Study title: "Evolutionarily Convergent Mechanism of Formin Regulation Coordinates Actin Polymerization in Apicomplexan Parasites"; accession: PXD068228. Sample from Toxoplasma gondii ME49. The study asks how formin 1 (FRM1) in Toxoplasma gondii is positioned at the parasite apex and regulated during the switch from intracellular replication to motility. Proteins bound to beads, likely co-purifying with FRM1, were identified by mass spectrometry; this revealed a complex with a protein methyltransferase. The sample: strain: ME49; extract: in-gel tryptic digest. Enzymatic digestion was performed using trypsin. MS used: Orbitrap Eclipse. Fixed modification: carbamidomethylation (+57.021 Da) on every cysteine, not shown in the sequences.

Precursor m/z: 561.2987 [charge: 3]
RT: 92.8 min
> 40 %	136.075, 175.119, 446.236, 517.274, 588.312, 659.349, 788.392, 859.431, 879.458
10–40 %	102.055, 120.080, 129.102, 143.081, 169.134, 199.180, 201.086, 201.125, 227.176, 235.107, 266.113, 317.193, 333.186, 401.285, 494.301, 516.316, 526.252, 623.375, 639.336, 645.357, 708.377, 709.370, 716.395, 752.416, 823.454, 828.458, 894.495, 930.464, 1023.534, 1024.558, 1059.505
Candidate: LLEGPLEAAEAAAEAAR
Estimated probability: 0.99
Modified residues: none
Theoretical neutral mass: 1680.8683 Da
Error: +3.6 ppm
Matched intensity: 65%
Backbone bonds with an ion: 11 of 16
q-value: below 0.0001
Source protein: Adenylosuccinate lyase, putative (TGME49_277760, A0A125YIR0)
Protein positions: 33-49
Neutral mass: 1680.874 Da
Labelled peaks: 175.119 [y1], 317.193 [y3], 446.236 [y4], 517.274 [y5], 588.312 [y6], 659.349 [y7], 788.392 [y8], 859.431 [y9], 930.464 [y10], 1059.505 [y11], 227.176 [b2], 623.375 [b6], 752.416 [b7], 823.454 [b8], 894.495 [b9], 1023.534 [b10], 199.180 [a2], 143.081 [int(AA)], 201.086 [int(EA)], 102.055 [imm(E)]